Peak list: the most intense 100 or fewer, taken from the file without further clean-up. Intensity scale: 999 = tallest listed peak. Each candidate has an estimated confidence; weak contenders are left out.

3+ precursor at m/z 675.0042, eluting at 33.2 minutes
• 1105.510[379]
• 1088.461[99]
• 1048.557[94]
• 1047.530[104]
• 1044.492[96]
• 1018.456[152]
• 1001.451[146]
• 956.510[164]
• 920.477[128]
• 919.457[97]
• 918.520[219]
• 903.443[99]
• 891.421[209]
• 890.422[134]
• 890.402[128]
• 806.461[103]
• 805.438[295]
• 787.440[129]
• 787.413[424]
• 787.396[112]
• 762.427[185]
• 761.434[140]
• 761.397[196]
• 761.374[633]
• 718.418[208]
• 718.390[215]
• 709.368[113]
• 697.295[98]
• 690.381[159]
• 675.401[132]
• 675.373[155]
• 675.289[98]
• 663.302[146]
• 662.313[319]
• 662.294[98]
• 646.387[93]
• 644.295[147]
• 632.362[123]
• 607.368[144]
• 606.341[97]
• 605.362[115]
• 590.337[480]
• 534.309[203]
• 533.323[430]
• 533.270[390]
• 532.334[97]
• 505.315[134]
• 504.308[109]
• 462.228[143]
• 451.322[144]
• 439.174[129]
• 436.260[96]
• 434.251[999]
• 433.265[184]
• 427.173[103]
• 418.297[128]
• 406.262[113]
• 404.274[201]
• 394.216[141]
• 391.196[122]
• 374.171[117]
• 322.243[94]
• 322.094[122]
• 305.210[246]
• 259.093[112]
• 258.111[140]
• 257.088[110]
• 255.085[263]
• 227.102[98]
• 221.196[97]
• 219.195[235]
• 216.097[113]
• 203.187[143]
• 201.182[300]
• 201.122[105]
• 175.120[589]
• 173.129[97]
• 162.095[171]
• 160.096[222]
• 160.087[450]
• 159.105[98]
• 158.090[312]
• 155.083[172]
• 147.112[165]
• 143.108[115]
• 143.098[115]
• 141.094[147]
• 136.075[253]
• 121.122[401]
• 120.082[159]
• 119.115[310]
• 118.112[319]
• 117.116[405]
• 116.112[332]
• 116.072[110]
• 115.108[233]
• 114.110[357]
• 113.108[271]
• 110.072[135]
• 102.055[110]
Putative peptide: (+304.21)-EVGQSLSQEVEAASER
ID confidence: probable
Monoisotopic mass: 2022.0172 Da | Precursor error: -13.1 ppm | Share of listed intensity explained: 49% | Protein's organism: Mus musculus | Observed mass: 2021.991 Da | Order not fixed by the main ion series: S7-Q8, S14-E15
Annotated peaks: 434.251 [b1], 761.374 [y7], 175.120 [y1], 590.337 [b3], 533.323 [b2], 787.413 [b5-H2O], 117.116 [reporter ion], 121.122 [reporter ion], 533.270 [y5], 1105.510 [y10], 114.110 [reporter ion], 116.112 [reporter ion], 118.112 [reporter ion], 662.313 [y6], 158.090 [y1-NH3], 119.115 [reporter ion], 805.438 [b5], 113.108 [reporter ion], 305.210 [intact tag], 115.108 [reporter ion], 918.520 [b6], 718.390 [b4], 644.295 [y6-H2O], 1001.451 [y9-NH3], 462.228 [y4], 890.422 [y8], 391.196 [y3], 374.171 [y3-NH3], 406.262 [a1], 102.055 [imm. E]

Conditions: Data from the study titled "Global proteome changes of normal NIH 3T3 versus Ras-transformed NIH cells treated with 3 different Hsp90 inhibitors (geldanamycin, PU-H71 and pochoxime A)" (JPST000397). The sample is from Mus musculus. Sample details: material: cultured fibroblast cells; time: 24 h treatment; medium: DMEM with 10% fetal bovine serum; mixed in run: normal NIH-3T3 and Ras-transformed NIH-3T3 cells treated with vehicle (DMSO), geldanamycin, PU-H71 or pochoxime A. Protein digestion was performed with trypsin. Instrument for these spectra: TripleTOF 5600.